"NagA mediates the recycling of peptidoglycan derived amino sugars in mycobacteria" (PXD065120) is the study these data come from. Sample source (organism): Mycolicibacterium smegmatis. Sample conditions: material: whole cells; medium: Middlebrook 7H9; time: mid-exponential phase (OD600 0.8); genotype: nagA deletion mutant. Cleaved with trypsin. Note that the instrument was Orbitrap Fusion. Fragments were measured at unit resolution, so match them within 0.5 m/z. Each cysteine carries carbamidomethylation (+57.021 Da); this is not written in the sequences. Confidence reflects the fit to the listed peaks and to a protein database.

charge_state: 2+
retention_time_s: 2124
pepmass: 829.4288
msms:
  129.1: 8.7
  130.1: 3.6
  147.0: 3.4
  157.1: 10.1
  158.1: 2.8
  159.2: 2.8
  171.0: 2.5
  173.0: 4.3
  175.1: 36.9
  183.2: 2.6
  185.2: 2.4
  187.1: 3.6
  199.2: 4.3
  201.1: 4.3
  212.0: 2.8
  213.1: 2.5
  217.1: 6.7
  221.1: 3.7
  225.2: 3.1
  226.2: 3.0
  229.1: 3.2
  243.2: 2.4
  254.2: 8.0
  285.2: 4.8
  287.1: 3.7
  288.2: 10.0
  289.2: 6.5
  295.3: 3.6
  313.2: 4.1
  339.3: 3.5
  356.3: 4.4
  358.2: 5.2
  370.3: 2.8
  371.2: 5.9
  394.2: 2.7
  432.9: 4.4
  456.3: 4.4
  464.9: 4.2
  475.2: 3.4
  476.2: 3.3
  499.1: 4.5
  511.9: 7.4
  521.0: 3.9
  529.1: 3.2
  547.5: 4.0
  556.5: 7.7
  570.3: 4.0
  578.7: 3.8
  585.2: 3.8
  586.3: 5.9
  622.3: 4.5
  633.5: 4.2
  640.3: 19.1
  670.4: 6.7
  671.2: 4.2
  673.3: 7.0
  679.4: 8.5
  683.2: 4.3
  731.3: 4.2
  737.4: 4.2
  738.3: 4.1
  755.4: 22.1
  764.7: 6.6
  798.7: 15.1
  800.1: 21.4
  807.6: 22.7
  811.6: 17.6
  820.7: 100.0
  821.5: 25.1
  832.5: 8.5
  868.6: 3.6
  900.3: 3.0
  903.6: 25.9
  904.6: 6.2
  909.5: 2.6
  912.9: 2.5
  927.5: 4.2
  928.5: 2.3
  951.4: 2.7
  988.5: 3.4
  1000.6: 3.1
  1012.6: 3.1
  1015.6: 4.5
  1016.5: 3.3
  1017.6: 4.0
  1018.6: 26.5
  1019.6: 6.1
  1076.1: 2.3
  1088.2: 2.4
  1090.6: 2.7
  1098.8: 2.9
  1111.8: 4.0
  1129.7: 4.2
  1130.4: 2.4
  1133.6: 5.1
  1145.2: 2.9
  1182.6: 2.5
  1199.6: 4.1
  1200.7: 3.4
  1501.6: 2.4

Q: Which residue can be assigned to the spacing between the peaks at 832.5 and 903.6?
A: They sit 71.1 apart, and that matches alanine (A) (residue mass 71.0).

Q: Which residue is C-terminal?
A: Arginine, symbol R.

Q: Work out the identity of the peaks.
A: 820.7 (precursor-18^2), 175.1 (y_1), 1018.6 (y_10), 903.6 (y_9), 755.4 (b_7), 640.3 (b_6), 157.1 (y_1-18), 129.1 (a_1), 832.5 (y_8), 254.2 (b_2), 904.6 (y_9+i), 1019.6 (y_10+i), 358.2 (y_3-17), 1133.6 (y_11), 622.3 (b_6-18), 927.5 (b_9), 737.4 (b_7-18), 287.1 (y_2-17), 1012.6 (a_10), 1000.6 (y_10-18), 909.5 (b_9-18), 1182.6 (b_12), 928.5 (b_9+i)

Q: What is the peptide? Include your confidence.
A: RPTAVDDATLAATAER
How sure: near certain, 99%
Alternative assignments: none

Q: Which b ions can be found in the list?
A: b2, b6, b7, b9 and b12.

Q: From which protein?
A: DNA 3'-5' helicase (MSMEI_5776, I7GFW3), residues 486 to 501.

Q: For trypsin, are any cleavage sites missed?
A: None were missed.